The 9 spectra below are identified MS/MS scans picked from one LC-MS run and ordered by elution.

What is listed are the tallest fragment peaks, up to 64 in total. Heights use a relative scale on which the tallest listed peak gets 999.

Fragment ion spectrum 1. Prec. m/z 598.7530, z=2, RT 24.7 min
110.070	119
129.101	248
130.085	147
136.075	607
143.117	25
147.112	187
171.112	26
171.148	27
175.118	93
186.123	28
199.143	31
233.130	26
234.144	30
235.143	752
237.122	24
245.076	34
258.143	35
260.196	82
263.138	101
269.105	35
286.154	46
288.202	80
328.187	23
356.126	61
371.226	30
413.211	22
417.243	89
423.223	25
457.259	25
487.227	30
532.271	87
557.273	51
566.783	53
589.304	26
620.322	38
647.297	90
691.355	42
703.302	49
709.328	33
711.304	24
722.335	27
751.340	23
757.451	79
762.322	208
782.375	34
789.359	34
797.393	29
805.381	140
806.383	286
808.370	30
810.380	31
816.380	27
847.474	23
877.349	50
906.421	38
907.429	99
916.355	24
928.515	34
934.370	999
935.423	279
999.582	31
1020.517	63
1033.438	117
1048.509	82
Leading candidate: YVGDDDDEIR
Confidence: 99%
Not ruled out: none found
Ion assignments:
110.070	119 (unknown)
129.101	248 (unknown)
130.085	147 (unknown)
136.075	607 (Imm-Y)
143.117	25 (unknown)
147.112	187 (unknown)
171.112	26 (unknown)
171.148	27 (unknown)
175.118	93 (y1)
186.123	28 (unknown)
199.143	31 (unknown)
233.130	26 (unknown)
234.144	30 (unknown)
235.143	752 (a2)
237.122	24 (unknown)
245.076	34 (int. DE)
258.143	35 (unknown)
260.196	82 (unknown)
263.138	101 (b2)
269.105	35 (unknown)
286.154	46 (unknown)
288.202	80 (y2)
328.187	23 (unknown)
356.126	61 (unknown)
371.226	30 (unknown)
413.211	22 (unknown)
417.243	89 (y3)
423.223	25 (unknown)
457.259	25 (unknown)
487.227	30 (unknown)
532.271	87 (y4)
557.273	51 (unknown)
566.783	53 (unknown)
589.304	26 (unknown)
620.322	38 (unknown)
647.297	90 (y5)
691.355	42 (unknown)
703.302	49 (unknown)
709.328	33 (unknown)
711.304	24 (unknown)
722.335	27 (unknown)
751.340	23 (unknown)
757.451	79 (unknown)
762.322	208 (y6)
782.375	34 (unknown)
789.359	34 (unknown)
797.393	29 (unknown)
805.381	140 (unknown)
806.383	286 (unknown)
808.370	30 (unknown)
810.380	31 (unknown)
816.380	27 (unknown)
847.474	23 (unknown)
877.349	50 (y7)
906.421	38 (unknown)
907.429	99 (unknown)
916.355	24 (y8-H2O)
928.515	34 (unknown)
934.370	999 (y8)
935.423	279 (unknown)
999.582	31 (unknown)
1020.517	63 (unknown)
1033.438	117 (y9)
1048.509	82 (unknown)

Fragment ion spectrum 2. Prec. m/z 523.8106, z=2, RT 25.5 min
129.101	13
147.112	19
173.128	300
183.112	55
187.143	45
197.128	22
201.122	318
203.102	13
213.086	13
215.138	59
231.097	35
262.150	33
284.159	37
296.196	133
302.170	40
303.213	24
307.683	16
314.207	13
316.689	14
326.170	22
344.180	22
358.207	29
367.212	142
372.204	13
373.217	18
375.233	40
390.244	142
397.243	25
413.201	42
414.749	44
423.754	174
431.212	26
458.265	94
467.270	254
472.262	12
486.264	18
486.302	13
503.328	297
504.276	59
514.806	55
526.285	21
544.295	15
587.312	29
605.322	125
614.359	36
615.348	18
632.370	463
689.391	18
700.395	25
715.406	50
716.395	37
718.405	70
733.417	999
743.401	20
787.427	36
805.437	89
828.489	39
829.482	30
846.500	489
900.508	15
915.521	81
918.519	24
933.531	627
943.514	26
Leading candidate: ISLTEISRK
Confidence: 99%
Not ruled out: none found
Ion assignments:
129.101	13 (y1-H2O)
147.112	19 (y1)
173.128	300 (a2)
183.112	55 (b2-H2O)
187.143	45 (int. LT-CO)
197.128	22 (int. LT-H2O)
201.122	318 (b2)
203.102	13 (int. TE-CO)
213.086	13 (int. TE-H2O)
215.138	59 (int. LT)
231.097	35 (int. TE)
262.150	33 (unknown)
284.159	37 (int. SLT-H2O)
296.196	133 (b3-H2O)
302.170	40 (int. SLT)
303.213	24 (y2)
307.683	16 (y5-H2O^2)
314.207	13 (b3)
316.689	14 (y5^2)
326.170	22 (int. LTE-H2O)
344.180	22 (int. LTE)
358.207	29 (y6-H2O^2)
367.212	142 (y6^2)
372.204	13 (unknown)
373.217	18 (y3-NH3)
375.233	40 (unknown)
390.244	142 (y3)
397.243	25 (b4-H2O)
413.201	42 (unknown)
414.749	44 (y7-H2O^2)
423.754	174 (y7^2)
431.212	26 (int. SLTE)
458.265	94 (y8-H2O^2)
467.270	254 (y8^2)
472.262	12 (unknown)
486.264	18 (int. EISR)
486.302	13 (y4-NH3)
503.328	297 (y4)
504.276	59 (unknown)
514.806	55 (parent-H2O^2)
526.285	21 (b5-H2O)
544.295	15 (b5)
587.312	29 (unknown)
605.322	125 (unknown)
614.359	36 (y5-H2O)
615.348	18 (y5-NH3)
632.370	463 (y5)
689.391	18 (unknown)
700.395	25 (unknown)
715.406	50 (y6-H2O)
716.395	37 (y6-NH3)
718.405	70 (unknown)
733.417	999 (y6)
743.401	20 (unknown)
787.427	36 (unknown)
805.437	89 (unknown)
828.489	39 (y7-H2O)
829.482	30 (unknown)
846.500	489 (y7)
900.508	15 (b8)
915.521	81 (y8-H2O)
918.519	24 (unknown)
933.531	627 (y8)
943.514	26 (unknown)

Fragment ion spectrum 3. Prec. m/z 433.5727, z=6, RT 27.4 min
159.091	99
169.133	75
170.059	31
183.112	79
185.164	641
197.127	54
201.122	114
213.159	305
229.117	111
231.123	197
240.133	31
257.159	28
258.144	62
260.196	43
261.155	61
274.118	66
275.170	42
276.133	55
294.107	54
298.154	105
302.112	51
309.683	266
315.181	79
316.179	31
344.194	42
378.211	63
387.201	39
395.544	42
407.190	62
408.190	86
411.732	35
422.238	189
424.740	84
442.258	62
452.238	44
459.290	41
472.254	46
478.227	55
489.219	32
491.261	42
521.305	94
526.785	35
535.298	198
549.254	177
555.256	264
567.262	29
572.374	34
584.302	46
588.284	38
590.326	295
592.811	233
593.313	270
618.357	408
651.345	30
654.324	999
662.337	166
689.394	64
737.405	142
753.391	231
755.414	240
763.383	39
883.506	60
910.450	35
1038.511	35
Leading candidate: NFVLLPMQDLKLDWKHPVFQK
Confidence: 90%
Not ruled out: none found
Ion assignments:
159.091	99 (Imm-W)
169.133	75 (unknown)
170.059	31 (unknown)
183.112	79 (unknown)
185.164	641 (unknown)
197.127	54 (unknown)
201.122	114 (unknown)
213.159	305 (unknown)
229.117	111 (unknown)
231.123	197 (unknown)
240.133	31 (unknown)
257.159	28 (y2-H2O)
258.144	62 (y2-NH3)
260.196	43 (unknown)
261.155	61 (y4^2)
274.118	66 (unknown)
275.170	42 (y2)
276.133	55 (unknown)
294.107	54 (unknown)
298.154	105 (unknown)
302.112	51 (unknown)
309.683	266 (y5^2)
315.181	79 (unknown)
316.179	31 (unknown)
344.194	42 (int. PVF)
378.211	63 (y6^2)
387.201	39 (unknown)
395.544	42 (y9^3)
407.190	62 (unknown)
408.190	86 (unknown)
411.732	35 (unknown)
422.238	189 (y3)
424.740	84 (unknown)
442.258	62 (y7^2)
452.238	44 (int. WKH)
459.290	41 (unknown)
472.254	46 (int. PVFQ)
478.227	55 (unknown)
489.219	32 (unknown)
491.261	42 (unknown)
521.305	94 (y4)
526.785	35 (y8-NH3^2)
535.298	198 (y8^2)
549.254	177 (unknown)
555.256	264 (unknown)
567.262	29 (int. DWKH)
572.374	34 (unknown)
584.302	46 (y9-NH3^2)
588.284	38 (unknown)
590.326	295 (unknown)
592.811	233 (y9^2)
593.313	270 (y9^2+i)
618.357	408 (y5)
651.345	30 (unknown)
654.324	999 (unknown)
662.337	166 (unknown)
689.394	64 (unknown)
737.405	142 (unknown)
753.391	231 (unknown)
755.414	240 (y6)
763.383	39 (unknown)
883.506	60 (y7)
910.450	35 (unknown)
1038.511	35 (unknown)

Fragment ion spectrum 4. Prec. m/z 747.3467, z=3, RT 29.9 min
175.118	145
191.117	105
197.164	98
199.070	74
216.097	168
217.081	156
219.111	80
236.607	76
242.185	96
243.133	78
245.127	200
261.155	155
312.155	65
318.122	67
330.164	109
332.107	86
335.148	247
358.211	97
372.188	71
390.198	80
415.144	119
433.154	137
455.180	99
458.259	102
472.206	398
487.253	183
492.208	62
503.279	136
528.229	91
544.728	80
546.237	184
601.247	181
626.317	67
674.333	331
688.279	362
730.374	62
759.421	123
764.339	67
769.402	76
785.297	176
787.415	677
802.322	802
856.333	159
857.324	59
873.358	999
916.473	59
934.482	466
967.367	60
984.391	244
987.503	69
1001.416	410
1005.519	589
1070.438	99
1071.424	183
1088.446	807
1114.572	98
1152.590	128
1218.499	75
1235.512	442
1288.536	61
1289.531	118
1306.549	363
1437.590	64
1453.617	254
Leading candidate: KLTDSEIFAFSQANSEHC(+57.02)R
Confidence: 99%
Not ruled out: none found
Ion assignments:
175.118	145 (y1)
191.117	105 (int. FA-CO)
197.164	98 (unknown)
199.070	74 (int. TD-H2O)
216.097	168 (int. SQ)
217.081	156 (int. TD)
219.111	80 (int. FA)
236.607	76 (y3^2)
242.185	96 (b2)
243.133	78 (int. EI)
245.127	200 (unknown)
261.155	155 (unknown)
312.155	65 (int. LTD-H2O)
318.122	67 (y2-NH3)
330.164	109 (int. LTD)
332.107	86 (int. DSE)
335.148	247 (y2)
358.211	97 (unknown)
372.188	71 (int. EIF-H2O)
390.198	80 (int. EIF)
415.144	119 (unknown)
433.154	137 (int. TDSE)
455.180	99 (y3-NH3)
458.259	102 (b4)
472.206	398 (y3)
487.253	183 (unknown)
492.208	62 (y8-H2O^2)
503.279	136 (unknown)
528.229	91 (unknown)
544.728	80 (y9^2)
546.237	184 (unknown)
601.247	181 (y4)
626.317	67 (unknown)
674.333	331 (b6)
688.279	362 (y5)
730.374	62 (unknown)
759.421	123 (a7)
764.339	67 (unknown)
769.402	76 (b7-H2O)
785.297	176 (y6-NH3)
787.415	677 (b7)
802.322	802 (y6)
856.333	159 (y7-NH3)
857.324	59 (unknown)
873.358	999 (y7)
916.473	59 (b8-H2O)
934.482	466 (b8)
967.367	60 (unknown)
984.391	244 (y8-NH3)
987.503	69 (b9-H2O)
1001.416	410 (y8)
1005.519	589 (b9)
1070.438	99 (y9-H2O)
1071.424	183 (y9-NH3)
1088.446	807 (y9)
1114.572	98 (unknown)
1152.590	128 (b10)
1218.499	75 (y10-NH3)
1235.512	442 (y10)
1288.536	61 (y11-H2O)
1289.531	118 (y11-NH3)
1306.549	363 (y11)
1437.590	64 (unknown)
1453.617	254 (y12)

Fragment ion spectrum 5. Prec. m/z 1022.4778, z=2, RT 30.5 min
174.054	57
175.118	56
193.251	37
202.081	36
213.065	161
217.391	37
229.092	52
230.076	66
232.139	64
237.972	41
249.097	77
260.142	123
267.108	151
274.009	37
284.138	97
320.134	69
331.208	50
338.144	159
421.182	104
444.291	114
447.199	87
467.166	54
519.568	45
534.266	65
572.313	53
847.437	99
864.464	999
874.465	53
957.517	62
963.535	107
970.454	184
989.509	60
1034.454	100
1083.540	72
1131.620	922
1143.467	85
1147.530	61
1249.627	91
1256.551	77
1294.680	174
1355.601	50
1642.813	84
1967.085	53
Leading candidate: EHAPWYIIPADDKDM(+15.99)AR
Confidence: 90%
Not ruled out: none found
Ion assignments:
174.054	57 (unknown)
175.118	56 (y1)
193.251	37 (unknown)
202.081	36 (unknown)
213.065	161 (unknown)
217.391	37 (unknown)
229.092	52 (unknown)
230.076	66 (unknown)
232.139	64 (unknown)
237.972	41 (unknown)
249.097	77 (b2-H2O)
260.142	123 (unknown)
267.108	151 (b2)
274.009	37 (unknown)
284.138	97 (unknown)
320.134	69 (b3-H2O)
331.208	50 (unknown)
338.144	159 (b3)
421.182	104 (unknown)
444.291	114 (unknown)
447.199	87 (unknown)
467.166	54 (unknown)
519.568	45 (unknown)
534.266	65 (unknown)
572.313	53 (y5-CH4SO)
847.437	99 (unknown)
864.464	999 (unknown)
874.465	53 (unknown)
957.517	62 (unknown)
963.535	107 (unknown)
970.454	184 (y9-CH4SO)
989.509	60 (unknown)
1034.454	100 (y9)
1083.540	72 (y10-CH4SO)
1131.620	922 (unknown)
1143.467	85 (unknown)
1147.530	61 (y10)
1249.627	91 (unknown)
1256.551	77 (unknown)
1294.680	174 (unknown)
1355.601	50 (unknown)
1642.813	84 (y14-CH4SO)
1967.085	53 (unknown)

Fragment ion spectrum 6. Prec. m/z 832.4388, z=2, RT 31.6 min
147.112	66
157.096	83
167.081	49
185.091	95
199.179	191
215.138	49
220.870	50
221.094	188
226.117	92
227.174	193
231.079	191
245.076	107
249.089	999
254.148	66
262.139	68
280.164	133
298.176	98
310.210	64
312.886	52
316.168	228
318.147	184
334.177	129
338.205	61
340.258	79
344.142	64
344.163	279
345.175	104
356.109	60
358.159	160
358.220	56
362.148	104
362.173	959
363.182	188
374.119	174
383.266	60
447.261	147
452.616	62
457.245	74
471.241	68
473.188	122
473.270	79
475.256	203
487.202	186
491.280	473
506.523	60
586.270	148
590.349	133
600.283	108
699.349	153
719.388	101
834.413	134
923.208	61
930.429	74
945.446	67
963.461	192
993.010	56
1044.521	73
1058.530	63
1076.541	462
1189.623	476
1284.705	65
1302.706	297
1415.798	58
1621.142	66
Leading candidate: M(+15.99)TIIIIEDEVKTDK
Confidence: 99%
Not ruled out: none found
Ion assignments:
147.112	66 (y1)
157.096	83 (unknown)
167.081	49 (unknown)
185.091	95 (b2-CH4SO)
199.179	191 (int. II-CO)
215.138	49 (int. TI)
220.870	50 (unknown)
221.094	188 (a2)
226.117	92 (unknown)
227.174	193 (int. II)
231.079	191 (b2-H2O)
245.076	107 (int. ED)
249.089	999 (b2)
254.148	66 (unknown)
262.139	68 (y2)
280.164	133 (unknown)
298.176	98 (b3-CH4SO)
310.210	64 (unknown)
312.886	52 (unknown)
316.168	228 (unknown)
318.147	184 (unknown)
334.177	129 (a3)
338.205	61 (unknown)
340.258	79 (int. III)
344.142	64 (int. DEV)
344.163	279 (b3-H2O)
345.175	104 (y3-H2O)
356.109	60 (int. EDE-H2O)
358.159	160 (int. IED)
358.220	56 (unknown)
362.148	104 (unknown)
362.173	959 (b3)
363.182	188 (y3)
374.119	174 (int. EDE)
383.266	60 (unknown)
447.261	147 (a4)
452.616	62 (unknown)
457.245	74 (b4-H2O)
471.241	68 (int. IIED)
473.188	122 (int. EDEV)
473.270	79 (y4-H2O)
475.256	203 (b4)
487.202	186 (int. IEDE)
491.280	473 (y4)
506.523	60 (unknown)
586.270	148 (unknown)
590.349	133 (y5)
600.283	108 (unknown)
699.349	153 (unknown)
719.388	101 (y6)
834.413	134 (y7)
923.208	61 (unknown)
930.429	74 (unknown)
945.446	67 (y8-H2O)
963.461	192 (y8)
993.010	56 (unknown)
1044.521	73 (unknown)
1058.530	63 (y9-H2O)
1076.541	462 (y9)
1189.623	476 (y10)
1284.705	65 (y11-H2O)
1302.706	297 (y11)
1415.798	58 (y12)
1621.142	66 (unknown)

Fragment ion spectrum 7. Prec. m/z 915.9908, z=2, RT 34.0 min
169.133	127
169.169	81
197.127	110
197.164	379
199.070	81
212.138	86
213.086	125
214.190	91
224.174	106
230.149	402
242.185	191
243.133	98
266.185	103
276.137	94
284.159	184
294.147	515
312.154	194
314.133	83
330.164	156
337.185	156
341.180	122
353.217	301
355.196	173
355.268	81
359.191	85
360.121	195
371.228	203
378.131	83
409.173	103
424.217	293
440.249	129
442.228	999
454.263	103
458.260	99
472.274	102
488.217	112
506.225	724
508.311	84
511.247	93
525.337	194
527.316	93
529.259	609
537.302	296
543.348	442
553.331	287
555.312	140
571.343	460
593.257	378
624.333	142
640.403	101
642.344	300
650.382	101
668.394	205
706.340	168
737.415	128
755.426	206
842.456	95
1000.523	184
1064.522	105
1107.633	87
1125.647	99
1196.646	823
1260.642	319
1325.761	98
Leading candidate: KLESLPVSASILSPDM(+15.99)K
Confidence: 99%
Not ruled out: none found
Ion assignments:
169.133	127 (unknown)
169.169	81 (unknown)
197.127	110 (unknown)
197.164	379 (unknown)
199.070	81 (unknown)
212.138	86 (unknown)
213.086	125 (unknown)
214.190	91 (a2)
224.174	106 (b2-H2O)
230.149	402 (y2-CH4SO)
242.185	191 (b2)
243.133	98 (unknown)
266.185	103 (unknown)
276.137	94 (y2-H2O)
284.159	184 (int. PVS)
294.147	515 (y2)
312.154	194 (int. LES-H2O)
314.133	83 (unknown)
330.164	156 (int. LES)
337.185	156 (unknown)
341.180	122 (unknown)
353.217	301 (b3-H2O)
355.196	173 (int. PVSA)
355.268	81 (unknown)
359.191	85 (int. SASI)
360.121	195 (int. PDM(+15.99))
371.228	203 (b3)
378.131	83 (unknown)
409.173	103 (y3)
424.217	293 (unknown)
440.249	129 (b4-H2O)
442.228	999 (y4-CH4SO)
454.263	103 (b9-H2O^2)
458.260	99 (b4)
472.274	102 (unknown)
488.217	112 (y4-H2O)
506.225	724 (y4)
508.311	84 (unknown)
511.247	93 (unknown)
525.337	194 (unknown)
527.316	93 (unknown)
529.259	609 (y5-CH4SO)
537.302	296 (unknown)
543.348	442 (a5)
553.331	287 (b5-H2O)
555.312	140 (int. PVSASI)
571.343	460 (b5)
593.257	378 (y5)
624.333	142 (unknown)
640.403	101 (a6)
642.344	300 (y6-CH4SO)
650.382	101 (b6-H2O)
668.394	205 (b6)
706.340	168 (y6)
737.415	128 (unknown)
755.426	206 (y7-CH4SO)
842.456	95 (y8-CH4SO)
1000.523	184 (y10-CH4SO)
1064.522	105 (y10)
1107.633	87 (b11-H2O)
1125.647	99 (b11)
1196.646	823 (y12-CH4SO)
1260.642	319 (y12)
1325.761	98 (b13)

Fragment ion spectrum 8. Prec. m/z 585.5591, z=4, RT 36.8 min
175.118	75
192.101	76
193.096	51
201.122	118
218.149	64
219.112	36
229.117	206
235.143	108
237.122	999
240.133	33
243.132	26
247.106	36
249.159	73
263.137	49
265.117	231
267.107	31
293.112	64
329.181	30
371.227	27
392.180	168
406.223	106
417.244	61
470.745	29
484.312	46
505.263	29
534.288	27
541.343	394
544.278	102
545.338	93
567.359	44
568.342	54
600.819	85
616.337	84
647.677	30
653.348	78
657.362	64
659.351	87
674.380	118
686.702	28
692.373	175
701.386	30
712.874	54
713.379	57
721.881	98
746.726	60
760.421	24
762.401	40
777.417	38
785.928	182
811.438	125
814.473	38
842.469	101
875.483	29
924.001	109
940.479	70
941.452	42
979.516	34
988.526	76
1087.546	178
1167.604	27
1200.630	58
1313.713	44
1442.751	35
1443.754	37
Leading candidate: TYVEYIKELIFEHEKAQAK
Confidence: 99%
Not ruled out: none found
Ion assignments:
175.118	75 (unknown)
192.101	76 (unknown)
193.096	51 (unknown)
201.122	118 (y2-NH3)
218.149	64 (y2)
219.112	36 (unknown)
229.117	206 (int. VE)
235.143	108 (int. YV-CO)
237.122	999 (a2)
240.133	33 (unknown)
243.132	26 (int. EL)
247.106	36 (b2-H2O)
249.159	73 (unknown)
263.137	49 (int. YV)
265.117	231 (b2)
267.107	31 (int. EH)
293.112	64 (int. EY)
329.181	30 (y3-NH3)
371.227	27 (int. IKE)
392.180	168 (int. YVE)
406.223	106 (y7^2)
417.244	61 (y4)
470.745	29 (y8^2)
484.312	46 (int. IKEL)
505.263	29 (int. VEYI)
534.288	27 (int. EYIK)
541.343	394 (unknown)
544.278	102 (y9^2)
545.338	93 (y5)
567.359	44 (unknown)
568.342	54 (unknown)
600.819	85 (y10^2)
616.337	84 (y15^3)
647.677	30 (unknown)
653.348	78 (unknown)
657.362	64 (y11^2)
659.351	87 (y16^3)
674.380	118 (y6)
686.702	28 (unknown)
692.373	175 (y17^3)
701.386	30 (unknown)
712.874	54 (y12-H2O^2)
713.379	57 (y12-H2O^2+i)
721.881	98 (y12^2)
746.726	60 (y18^3)
760.421	24 (unknown)
762.401	40 (unknown)
777.417	38 (y13-NH3^2)
785.928	182 (y13^2)
811.438	125 (y7)
814.473	38 (unknown)
842.469	101 (y14^2)
875.483	29 (unknown)
924.001	109 (y15^2)
940.479	70 (y8)
941.452	42 (unknown)
979.516	34 (y16-H2O^2)
988.526	76 (y16^2)
1087.546	178 (y9)
1167.604	27 (unknown)
1200.630	58 (y10)
1313.713	44 (y11)
1442.751	35 (y12)
1443.754	37 (y12+i)

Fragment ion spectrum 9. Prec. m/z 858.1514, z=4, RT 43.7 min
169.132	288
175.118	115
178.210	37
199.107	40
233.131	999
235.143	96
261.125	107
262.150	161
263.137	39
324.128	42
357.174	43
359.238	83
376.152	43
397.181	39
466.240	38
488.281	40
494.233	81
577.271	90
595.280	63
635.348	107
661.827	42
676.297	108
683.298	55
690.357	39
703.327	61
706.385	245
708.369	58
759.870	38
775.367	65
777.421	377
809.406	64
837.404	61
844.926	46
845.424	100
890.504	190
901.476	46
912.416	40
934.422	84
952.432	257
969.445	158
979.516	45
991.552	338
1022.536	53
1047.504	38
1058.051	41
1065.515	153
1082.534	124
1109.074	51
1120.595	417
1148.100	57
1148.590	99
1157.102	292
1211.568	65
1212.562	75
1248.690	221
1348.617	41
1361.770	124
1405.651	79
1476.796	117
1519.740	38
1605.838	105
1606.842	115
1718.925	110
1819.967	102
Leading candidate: VYSGLM(+15.99)DIM(+15.99)DDNELLAVIGHEIGHVANNDSR
Confidence: 99%
Not ruled out: none found
Ion assignments:
169.132	288 (unknown)
175.118	115 (y1)
178.210	37 (unknown)
199.107	40 (unknown)
233.131	999 (unknown)
235.143	96 (a2)
261.125	107 (unknown)
262.150	161 (y2)
263.137	39 (b2)
324.128	42 (int. GHE)
357.174	43 (int. NEL)
359.238	83 (unknown)
376.152	43 (int. LM(+15.99)D)
397.181	39 (unknown)
466.240	38 (unknown)
488.281	40 (unknown)
494.233	81 (unknown)
577.271	90 (unknown)
595.280	63 (unknown)
635.348	107 (unknown)
661.827	42 (unknown)
676.297	108 (y6)
683.298	55 (unknown)
690.357	39 (unknown)
703.327	61 (y13^2)
706.385	245 (unknown)
708.369	58 (unknown)
759.870	38 (y14^2)
775.367	65 (y7)
777.421	377 (unknown)
809.406	64 (y15^2)
837.404	61 (unknown)
844.926	46 (y16^2)
845.424	100 (unknown)
890.504	190 (unknown)
901.476	46 (y17^2)
912.416	40 (y8)
934.422	84 (unknown)
952.432	257 (y9-NH3)
969.445	158 (y9)
979.516	45 (unknown)
991.552	338 (unknown)
1022.536	53 (y19^2)
1047.504	38 (unknown)
1058.051	41 (unknown)
1065.515	153 (y10-NH3)
1082.534	124 (y10)
1109.074	51 (unknown)
1120.595	417 (unknown)
1148.100	57 (unknown)
1148.590	99 (unknown)
1157.102	292 (unknown)
1211.568	65 (y11)
1212.562	75 (y11+i)
1248.690	221 (unknown)
1348.617	41 (y12)
1361.770	124 (unknown)
1405.651	79 (y13)
1476.796	117 (unknown)
1519.740	38 (unknown)
1605.838	105 (unknown)
1606.842	115 (unknown)
1718.925	110 (unknown)
1819.967	102 (unknown)
Looks chimeric with: M(+15.99)IPTASHTLEDIKETLAAFEAIR, 3+, precursor 858.44. Ions: 261.125 b2, 359.238 y3, 488.281 y4, 635.348 y5, 706.385 y6, 777.421 y7, 890.504 y8, 991.552 y9, 1120.595 y10, 1248.690 y11, 1361.770 y12, 1476.796 y13, 1605.838 y14, 1718.925 y15, 1819.967 y16

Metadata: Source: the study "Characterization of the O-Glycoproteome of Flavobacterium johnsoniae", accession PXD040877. organism=Flavobacterium johnsoniae UW101. Sample conditions: strain: UW101; material: soluble fraction; extract: SDS-PAGE gel bands, trypsin digest. Cleavage enzyme: trypsin. Measurements were performed with Orbitrap Fusion Lumos as the instrument.